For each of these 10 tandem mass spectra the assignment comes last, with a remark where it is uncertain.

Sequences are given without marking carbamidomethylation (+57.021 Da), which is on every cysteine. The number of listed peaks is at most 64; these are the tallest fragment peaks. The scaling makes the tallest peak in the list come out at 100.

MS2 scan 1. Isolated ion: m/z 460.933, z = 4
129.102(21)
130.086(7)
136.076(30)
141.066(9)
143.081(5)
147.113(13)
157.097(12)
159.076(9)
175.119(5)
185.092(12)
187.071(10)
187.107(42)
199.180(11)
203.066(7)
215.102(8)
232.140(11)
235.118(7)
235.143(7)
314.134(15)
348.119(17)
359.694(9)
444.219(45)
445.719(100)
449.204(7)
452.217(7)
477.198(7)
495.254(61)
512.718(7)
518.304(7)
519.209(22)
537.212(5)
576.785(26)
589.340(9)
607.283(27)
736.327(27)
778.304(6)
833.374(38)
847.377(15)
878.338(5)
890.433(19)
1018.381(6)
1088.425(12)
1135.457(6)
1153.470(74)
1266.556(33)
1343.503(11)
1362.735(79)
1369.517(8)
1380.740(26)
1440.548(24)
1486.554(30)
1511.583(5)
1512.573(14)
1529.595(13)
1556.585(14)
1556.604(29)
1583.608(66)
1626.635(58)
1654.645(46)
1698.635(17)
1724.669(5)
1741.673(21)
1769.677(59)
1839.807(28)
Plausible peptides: no peptide assigned

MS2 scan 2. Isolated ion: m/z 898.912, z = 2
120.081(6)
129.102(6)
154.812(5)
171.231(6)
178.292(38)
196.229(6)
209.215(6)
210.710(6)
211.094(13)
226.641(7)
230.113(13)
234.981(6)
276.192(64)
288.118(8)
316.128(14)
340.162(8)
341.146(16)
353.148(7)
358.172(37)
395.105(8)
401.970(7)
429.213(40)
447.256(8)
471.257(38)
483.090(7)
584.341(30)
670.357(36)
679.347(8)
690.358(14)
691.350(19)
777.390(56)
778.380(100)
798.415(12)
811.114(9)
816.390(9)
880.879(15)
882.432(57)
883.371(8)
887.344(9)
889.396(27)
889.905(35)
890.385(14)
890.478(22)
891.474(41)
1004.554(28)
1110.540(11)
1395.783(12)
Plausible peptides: no confident match

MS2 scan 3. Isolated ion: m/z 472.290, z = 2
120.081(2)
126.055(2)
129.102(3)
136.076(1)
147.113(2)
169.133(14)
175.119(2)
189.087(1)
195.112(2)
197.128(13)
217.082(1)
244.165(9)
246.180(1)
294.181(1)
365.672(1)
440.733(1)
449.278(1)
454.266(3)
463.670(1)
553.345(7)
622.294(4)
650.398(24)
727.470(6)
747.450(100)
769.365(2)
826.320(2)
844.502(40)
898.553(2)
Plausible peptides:
1. VPPPPPALR, probability 50%
2. VPPPPPIAR, probability 30%
3. VPPPPLAPR, probability 15%
The fragments do not clearly separate these candidates.
Peak identities, assuming the first:
* 169.133 = a2
* 175.119 = y1
* 195.112 = internal-PP
* 197.128 = b2
* 294.181 = b3
* 553.345 = y5
* 650.398 = y6
* 747.450 = y7
* 844.502 = y8

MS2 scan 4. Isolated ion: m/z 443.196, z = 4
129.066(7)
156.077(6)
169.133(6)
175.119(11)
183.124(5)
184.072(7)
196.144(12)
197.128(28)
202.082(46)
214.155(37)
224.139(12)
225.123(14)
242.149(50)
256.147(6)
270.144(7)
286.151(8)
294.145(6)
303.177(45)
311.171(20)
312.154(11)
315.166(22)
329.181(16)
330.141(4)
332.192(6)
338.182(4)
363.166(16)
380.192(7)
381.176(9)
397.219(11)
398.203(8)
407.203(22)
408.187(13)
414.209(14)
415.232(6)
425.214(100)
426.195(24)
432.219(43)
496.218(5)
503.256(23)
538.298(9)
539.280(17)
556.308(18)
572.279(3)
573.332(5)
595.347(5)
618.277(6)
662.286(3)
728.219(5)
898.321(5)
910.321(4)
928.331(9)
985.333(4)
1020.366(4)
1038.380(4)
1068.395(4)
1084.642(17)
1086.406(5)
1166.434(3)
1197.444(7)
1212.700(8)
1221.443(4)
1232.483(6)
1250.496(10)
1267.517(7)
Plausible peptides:
1. QISNLQQSISDAEQR with an iron(III) ion in place of three protons (+52.911 Da) (unlocalised), probability 90%
Source protein: Keratin, type II cytoskeletal 1 (KRT1, P04264)
Peak identities:
* 175.119 = y1
* 184.072 = internal-SN-H2O
* 202.082 = internal-SN
* 214.155 = a2
* 224.139 = b2-H2O
* 225.123 = b2-NH3
* 242.149 = b2
* 286.151 = y2-NH3
* 303.177 = y2
* 311.171 = b3-H2O
* 312.154 = b3-NH3
* 315.166 = internal-ISN
* 329.181 = b3
* 414.209 = y3-H2O
* 425.214 = b4-H2O
* 426.195 = b4-NH3
* 432.219 = y3
* 503.256 = y4
* 538.298 = b5-H2O
* 539.280 = b5-NH3
* 556.308 = b5
* 1068.395 = y9-H2O
* 1086.406 = y9
* 1267.517 = b11

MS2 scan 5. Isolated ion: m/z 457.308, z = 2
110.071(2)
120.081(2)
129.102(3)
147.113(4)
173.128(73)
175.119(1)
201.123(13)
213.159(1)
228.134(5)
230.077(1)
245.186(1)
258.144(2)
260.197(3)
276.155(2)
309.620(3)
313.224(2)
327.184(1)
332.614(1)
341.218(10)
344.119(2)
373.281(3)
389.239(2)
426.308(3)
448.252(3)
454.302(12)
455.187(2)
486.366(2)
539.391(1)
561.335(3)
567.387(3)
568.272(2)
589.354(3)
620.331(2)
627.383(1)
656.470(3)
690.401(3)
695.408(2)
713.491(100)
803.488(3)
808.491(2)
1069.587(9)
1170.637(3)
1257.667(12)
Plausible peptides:
1. SIGGIIILK, probability 99%
Calculated mass: 912.6008 Da
Peak identities:
* 129.102 = y1-H2O
* 147.113 = y1
* 173.128 = a2
* 201.123 = b2
* 228.134 = internal-IGG
* 258.144 = b3
* 260.197 = y2
* 341.218 = internal-IGGI
* 373.281 = y3
* 486.366 = y4
* 656.470 = y6
* 713.491 = y7

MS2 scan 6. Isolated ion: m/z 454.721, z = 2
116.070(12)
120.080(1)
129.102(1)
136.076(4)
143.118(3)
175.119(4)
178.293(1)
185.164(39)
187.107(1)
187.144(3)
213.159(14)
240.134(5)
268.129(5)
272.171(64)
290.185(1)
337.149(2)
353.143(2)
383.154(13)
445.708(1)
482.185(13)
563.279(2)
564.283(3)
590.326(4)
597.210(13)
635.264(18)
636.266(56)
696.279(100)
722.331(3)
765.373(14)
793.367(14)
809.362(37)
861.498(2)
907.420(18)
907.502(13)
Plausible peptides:
1. VLVDEGSAP + a sodium ion in place of a proton (+21.982 Da) (site open), probability 90%
Source protein: Lymphocyte-specific protein 1 (Lsp1, P19973)
Peak identities:
* 116.070 = y1
* 185.164 = a2
* 187.107 = y2
* 213.159 = b2
* 482.185 = y5
* 597.210 = y6
* 696.279 = y7
* 722.331 = b7
* 765.373 = a8
* 793.367 = b8
* 809.362 = y8

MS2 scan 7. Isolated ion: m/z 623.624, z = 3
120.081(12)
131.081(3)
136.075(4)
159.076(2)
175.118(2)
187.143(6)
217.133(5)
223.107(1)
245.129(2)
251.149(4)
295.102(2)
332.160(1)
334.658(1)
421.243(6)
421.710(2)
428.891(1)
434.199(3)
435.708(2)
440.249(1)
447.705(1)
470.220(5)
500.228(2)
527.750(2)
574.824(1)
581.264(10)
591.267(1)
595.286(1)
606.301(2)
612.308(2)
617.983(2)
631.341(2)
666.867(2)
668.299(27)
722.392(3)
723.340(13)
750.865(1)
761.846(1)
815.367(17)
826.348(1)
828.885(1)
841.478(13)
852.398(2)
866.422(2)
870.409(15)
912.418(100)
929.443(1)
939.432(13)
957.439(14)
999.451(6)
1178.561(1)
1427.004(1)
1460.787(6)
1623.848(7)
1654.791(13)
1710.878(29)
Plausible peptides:
1. LHTQDQFSPFSFSS[Formyl]GR, probability 55%
2. LHTQDQFSPFSFS[Formyl]SGR, probability 30%
The fragments leave the site open.
Source protein: Methylcrotonoyl-CoA carboxylase subunit alpha, mitochondrial (Mccc1, Q99MR8)
Peak identities, assuming the first:
* 120.081 = immonium F
* 175.118 = y1
* 217.133 = internal-PF-CO
* 245.129 = internal-PF
* 251.149 = b2
* 332.160 = internal-FSP
* 434.199 = y4
* 435.708 = b7^2
* 447.705 = y8-H2O^2
* 470.220 = b8-H2O^2
* 500.228 = y9^2
* 527.750 = b9^2
* 581.264 = y5
* 595.286 = b5
* 668.299 = y6
* 723.340 = b6
* 761.846 = b13^2
* 815.367 = y7
* 852.398 = b7-H2O
* 870.409 = b7
* 912.418 = y8
* 929.443 = a8
* 939.432 = b8-H2O
* 957.439 = b8
* 999.451 = y9

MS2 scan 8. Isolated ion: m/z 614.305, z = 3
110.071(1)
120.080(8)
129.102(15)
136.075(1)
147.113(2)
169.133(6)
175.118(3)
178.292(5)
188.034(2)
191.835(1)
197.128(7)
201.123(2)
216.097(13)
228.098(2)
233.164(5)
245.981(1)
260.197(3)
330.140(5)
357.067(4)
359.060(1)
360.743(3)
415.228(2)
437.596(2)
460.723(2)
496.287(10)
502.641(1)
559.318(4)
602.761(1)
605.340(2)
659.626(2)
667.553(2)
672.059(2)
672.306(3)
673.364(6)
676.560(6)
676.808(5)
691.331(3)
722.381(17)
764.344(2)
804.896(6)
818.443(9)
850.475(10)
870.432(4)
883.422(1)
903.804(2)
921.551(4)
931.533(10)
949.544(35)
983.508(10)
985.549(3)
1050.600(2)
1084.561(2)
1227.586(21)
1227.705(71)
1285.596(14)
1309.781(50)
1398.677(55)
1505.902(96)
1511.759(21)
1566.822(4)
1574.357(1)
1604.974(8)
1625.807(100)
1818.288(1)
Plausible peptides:
1. SQNIITDSSSLNAEAIR + a sodium ion in place of a proton (+21.982 Da) (site open), probability 35%
2. none of these, probability 65%
Peak identities:
* 175.118 = y1
* 216.097 = b2
* 330.140 = b3
* 559.318 = y5
* 673.364 = y6
* 691.331 = y13-NH3^2
* 804.896 = y15-NH3^2
* 1285.596 = y12
* 1398.677 = y13
* 1511.759 = y14
* 1625.807 = y15

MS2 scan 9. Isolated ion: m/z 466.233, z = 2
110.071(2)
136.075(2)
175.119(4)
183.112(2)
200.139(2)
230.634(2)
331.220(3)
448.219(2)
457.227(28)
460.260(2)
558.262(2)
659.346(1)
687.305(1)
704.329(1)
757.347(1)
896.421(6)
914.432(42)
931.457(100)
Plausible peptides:
1. QVEDERR, probability 85%
2. none of these, probability 15%
Calculated mass: 930.4519 Da
Peak identities:
* 175.119 = y1
* 200.139 = a2
* 331.220 = y2
* 457.227 = prec-H2O^2
* 460.260 = y3
* 558.262 = y4-NH3
* 687.305 = y5-NH3
* 704.329 = y5
* 757.347 = b6
* 931.457 = prec

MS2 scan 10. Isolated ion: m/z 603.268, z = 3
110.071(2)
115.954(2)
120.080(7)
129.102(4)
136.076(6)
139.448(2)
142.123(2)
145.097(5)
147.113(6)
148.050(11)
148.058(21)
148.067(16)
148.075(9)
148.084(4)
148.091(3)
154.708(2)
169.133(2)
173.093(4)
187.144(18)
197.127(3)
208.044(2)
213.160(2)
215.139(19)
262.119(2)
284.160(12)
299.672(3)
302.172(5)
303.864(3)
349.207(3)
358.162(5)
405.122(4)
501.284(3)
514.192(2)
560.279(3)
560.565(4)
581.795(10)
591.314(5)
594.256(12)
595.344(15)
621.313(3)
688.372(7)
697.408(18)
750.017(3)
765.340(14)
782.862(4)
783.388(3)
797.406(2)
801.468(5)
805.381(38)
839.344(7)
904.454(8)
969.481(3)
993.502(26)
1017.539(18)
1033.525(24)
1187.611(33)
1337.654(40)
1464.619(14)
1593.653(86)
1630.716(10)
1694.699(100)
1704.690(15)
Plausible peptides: not identified

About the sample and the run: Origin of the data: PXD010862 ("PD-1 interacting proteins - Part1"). Derived from Mus musculus. The protease here was trypsin. Instrument | Orbitrap Fusion Lumos. Where isotope peaks gave a fragment's charge, it was converted to its singly charged m/z.